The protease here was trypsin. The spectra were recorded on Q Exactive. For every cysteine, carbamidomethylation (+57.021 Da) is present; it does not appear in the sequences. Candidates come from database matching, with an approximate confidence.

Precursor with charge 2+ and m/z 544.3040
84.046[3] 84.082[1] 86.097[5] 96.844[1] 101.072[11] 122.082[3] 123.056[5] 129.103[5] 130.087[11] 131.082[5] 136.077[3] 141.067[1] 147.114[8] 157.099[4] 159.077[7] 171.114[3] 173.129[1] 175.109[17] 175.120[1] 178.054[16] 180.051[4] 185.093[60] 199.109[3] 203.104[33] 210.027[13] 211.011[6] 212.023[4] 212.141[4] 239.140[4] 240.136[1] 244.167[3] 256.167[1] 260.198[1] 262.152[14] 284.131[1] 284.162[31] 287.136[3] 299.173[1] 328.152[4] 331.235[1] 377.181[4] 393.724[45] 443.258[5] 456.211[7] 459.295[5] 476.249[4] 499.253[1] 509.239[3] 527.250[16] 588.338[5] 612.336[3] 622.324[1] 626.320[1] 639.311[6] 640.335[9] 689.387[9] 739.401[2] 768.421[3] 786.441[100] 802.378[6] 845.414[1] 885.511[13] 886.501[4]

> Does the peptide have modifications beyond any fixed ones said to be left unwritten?
No modification to report.

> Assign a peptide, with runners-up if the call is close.
TTVPTEQAIK
Assignment confidence: confident

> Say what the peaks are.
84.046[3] [imm. E-H2O] 84.082[1] [imm. K-NH3] 86.097[5] [imm. L/I] 96.844[1] [n/a] 101.072[11] [imm. Q] 122.082[3] [n/a] 123.056[5] [n/a] 129.103[5] [y(1)-H2O] 130.087[11] [y(1)-NH3] 131.082[5] [n/a] 136.077[3] [n/a] 141.067[1] [n/a] 147.114[8] [y(1)] 157.099[4] [n/a] 159.077[7] [n/a] 171.114[3] [int(PT-CO)] 173.129[1] [n/a] 175.109[17] [a(2)] 175.120[1] [n/a] 178.054[16] [n/a] 180.051[4] [n/a] 185.093[60] [b(2)-H2O] 199.109[3] [int(PT)] 203.104[33] [b(2)] 210.027[13] [n/a] 211.011[6] [n/a] 212.023[4] [n/a] 212.141[4] [n/a] 239.140[4] [n/a] 240.136[1] [n/a] 244.167[3] [n/a] 256.167[1] [n/a] 260.198[1] [y(2)] 262.152[14] [n/a] 284.131[1] [n/a] 284.162[31] [b(3)-H2O] 287.136[3] [n/a] 299.173[1] [n/a] 328.152[4] [int(PTE)] 331.235[1] [y(3)] 377.181[4] [n/a] 393.724[45] [y(7)++] 443.258[5] [y(8)++] 456.211[7] [int(PTEQ)] 459.295[5] [y(4)] 476.249[4] [n/a] 499.253[1] [n/a] 509.239[3] [n/a] 527.250[16] [int(PTEQA)] 588.338[5] [y(5)] 612.336[3] [n/a] 622.324[1] [n/a] 626.320[1] [n/a] 639.311[6] [n/a] 640.335[9] [int(PTEQAI)] 689.387[9] [y(6)] 739.401[2] [n/a] 768.421[3] [n/a] 786.441[100] [y(7)] 802.378[6] [n/a] 845.414[1] [n/a] 885.511[13] [y(8)] 886.501[4] [n/a]

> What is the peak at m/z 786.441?
Ion: y(7). m/z: 786.441. Corresponds to the last 7 residues (PTEQAIK), charge 1+.

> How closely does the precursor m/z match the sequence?
From the calculated m/z, 544.3033, an error of +1.2 ppm follows.

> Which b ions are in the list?
b2.

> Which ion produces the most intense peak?
Peak at m/z 786.441, assigned y(7): the last 7 residues (PTEQAIK), charge 1+.